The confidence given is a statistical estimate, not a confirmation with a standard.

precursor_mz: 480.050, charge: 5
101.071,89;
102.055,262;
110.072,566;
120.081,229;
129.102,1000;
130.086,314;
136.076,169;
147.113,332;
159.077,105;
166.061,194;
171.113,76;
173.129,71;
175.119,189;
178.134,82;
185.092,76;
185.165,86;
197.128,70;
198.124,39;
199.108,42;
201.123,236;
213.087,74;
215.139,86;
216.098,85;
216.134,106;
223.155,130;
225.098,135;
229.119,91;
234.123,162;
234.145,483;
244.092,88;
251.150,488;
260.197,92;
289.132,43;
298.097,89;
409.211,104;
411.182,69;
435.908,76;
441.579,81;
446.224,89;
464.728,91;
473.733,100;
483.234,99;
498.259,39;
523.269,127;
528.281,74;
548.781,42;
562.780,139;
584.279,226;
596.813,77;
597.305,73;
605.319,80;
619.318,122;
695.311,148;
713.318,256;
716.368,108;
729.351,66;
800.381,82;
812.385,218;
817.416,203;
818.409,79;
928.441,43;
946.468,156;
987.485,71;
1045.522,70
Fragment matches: 102.06 (imm E); 110.07 (imm H); 129.10 (y1-H2O); 130.09 (y1-NH3); 147.11 (y1); 216.13 (y2-H2O); 223.16 (a2); 234.15 (y2); 251.15 (b2); 409.21 (y7++); 411.18 (b3); 446.22 (y4); 464.73 (y8-H2O++); 473.73 (y8++); 483.23 (internal NRPD); 523.27 (y9++); 716.37 (y6); 817.42 (y7); 928.44 (y8-H2O); 1045.52 (y9)
Candidate: LHC[Carbamidomethyl]KIDKVN[Deamidated]EIVETNRPDSK
Estimated probability: 0.70
Next best: LHC[Carbamidomethyl]KIDKVNEIVETNRPDSK at M+1, probability 0.20
Taxon: Homo sapiens

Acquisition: The material is from Homo sapiens. Conditions of this sample: material: peripheral blood mononuclear cells; treatment: untreated control; extract: cytoplasmic proteins; method: LC-MS/MS, Q Exactive. Protein digestion was performed with trypsin. The technique used to fragment the peptides was HCD.